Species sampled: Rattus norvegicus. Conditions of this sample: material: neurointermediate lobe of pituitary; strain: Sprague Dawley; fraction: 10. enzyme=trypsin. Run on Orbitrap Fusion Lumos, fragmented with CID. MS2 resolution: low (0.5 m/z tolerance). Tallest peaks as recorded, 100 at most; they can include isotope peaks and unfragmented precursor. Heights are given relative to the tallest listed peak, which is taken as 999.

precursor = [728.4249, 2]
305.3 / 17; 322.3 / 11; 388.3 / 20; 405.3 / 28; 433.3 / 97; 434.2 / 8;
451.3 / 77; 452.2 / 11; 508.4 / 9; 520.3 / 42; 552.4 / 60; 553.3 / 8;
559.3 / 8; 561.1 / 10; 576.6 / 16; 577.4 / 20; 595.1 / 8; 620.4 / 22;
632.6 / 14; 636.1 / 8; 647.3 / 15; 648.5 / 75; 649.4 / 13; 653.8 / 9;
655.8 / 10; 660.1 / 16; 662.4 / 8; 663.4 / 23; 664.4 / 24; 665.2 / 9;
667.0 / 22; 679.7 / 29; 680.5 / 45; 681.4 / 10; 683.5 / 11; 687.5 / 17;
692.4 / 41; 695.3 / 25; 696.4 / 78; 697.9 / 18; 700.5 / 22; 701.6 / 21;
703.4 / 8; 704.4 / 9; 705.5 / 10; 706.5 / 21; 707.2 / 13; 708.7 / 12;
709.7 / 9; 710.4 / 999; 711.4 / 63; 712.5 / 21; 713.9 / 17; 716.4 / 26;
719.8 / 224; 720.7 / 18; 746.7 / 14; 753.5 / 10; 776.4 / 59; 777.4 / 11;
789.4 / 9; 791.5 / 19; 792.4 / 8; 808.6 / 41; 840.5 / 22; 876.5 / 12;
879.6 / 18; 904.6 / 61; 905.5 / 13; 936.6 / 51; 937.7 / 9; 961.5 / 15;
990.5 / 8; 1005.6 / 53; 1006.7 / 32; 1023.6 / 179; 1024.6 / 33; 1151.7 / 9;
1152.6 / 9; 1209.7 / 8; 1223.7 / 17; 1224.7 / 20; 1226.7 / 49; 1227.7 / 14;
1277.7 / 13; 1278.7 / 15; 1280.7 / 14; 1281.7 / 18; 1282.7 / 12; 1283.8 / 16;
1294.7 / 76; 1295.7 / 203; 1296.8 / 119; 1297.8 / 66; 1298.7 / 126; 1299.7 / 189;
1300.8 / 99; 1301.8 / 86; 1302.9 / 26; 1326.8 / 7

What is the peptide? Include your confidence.
(tmtpro)-QSGAQQTK(tmtpro)
Confidence: 99%

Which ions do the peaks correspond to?
y1 at 451.3; y2 at 552.4; y3 at 680.5; y4 at 808.6; y6 at 936.6; y7 at 1023.6; b1 at 433.3; b2 at 520.3; b4 at 648.5; b5 at 776.4; b6 at 904.6; y3-17 at 663.4; a1 at 405.3; a4 at 620.4; prec-18^2 at 719.8; b1+i at 434.2; y1+i at 452.2; y2+i at 553.3; b4+i at 649.4; y3+i at 681.4; b5+i at 777.4; b6+i at 905.5; y6+i at 937.7; y7+i at 1024.6

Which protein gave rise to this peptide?
Septin-11 (Septin11, B3GNI6), residues 411 to 418.

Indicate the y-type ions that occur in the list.
y1, y2, y3, y4, y6 and y7.

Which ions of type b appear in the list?
b1, b2, b4, b5 and b6.